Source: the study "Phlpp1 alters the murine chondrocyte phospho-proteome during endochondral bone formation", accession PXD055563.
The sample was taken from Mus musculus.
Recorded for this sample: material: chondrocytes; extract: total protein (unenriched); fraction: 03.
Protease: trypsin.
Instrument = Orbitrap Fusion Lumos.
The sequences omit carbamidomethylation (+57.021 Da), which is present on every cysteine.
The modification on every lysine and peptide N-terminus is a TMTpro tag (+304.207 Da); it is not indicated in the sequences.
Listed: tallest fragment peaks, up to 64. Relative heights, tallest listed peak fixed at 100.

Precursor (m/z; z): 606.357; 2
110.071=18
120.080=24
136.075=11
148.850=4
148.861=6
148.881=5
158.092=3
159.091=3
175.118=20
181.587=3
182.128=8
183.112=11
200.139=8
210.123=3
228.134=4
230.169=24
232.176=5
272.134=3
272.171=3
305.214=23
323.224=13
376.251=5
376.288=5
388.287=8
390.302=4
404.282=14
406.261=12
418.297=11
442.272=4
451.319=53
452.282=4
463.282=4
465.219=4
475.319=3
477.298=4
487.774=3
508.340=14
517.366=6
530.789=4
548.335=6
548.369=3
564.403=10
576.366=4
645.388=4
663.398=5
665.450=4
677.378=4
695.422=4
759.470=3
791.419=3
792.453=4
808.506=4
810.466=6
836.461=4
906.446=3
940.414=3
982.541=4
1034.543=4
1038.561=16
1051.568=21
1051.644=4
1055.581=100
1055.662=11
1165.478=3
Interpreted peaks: y1 175.118 | y7 836.461 | b1 376.251 | b2 463.282 | b3 576.366 | b4 663.398 | b5 810.466 | y1-NH3 158.092 | y2-NH3 272.134 | b4-H2O 645.388 | b5-H2O 792.453 | a3 548.369 | imm. F 120.080 | cleaved tag 305.214
Candidate: ASLSFLNR
Est. probability: 90%
Modified residues: only the fixed ones; Monoisotopic mass: 1210.6995 Da; Protein's organism: Mus musculus; Measured neutral mass: 1210.699 Da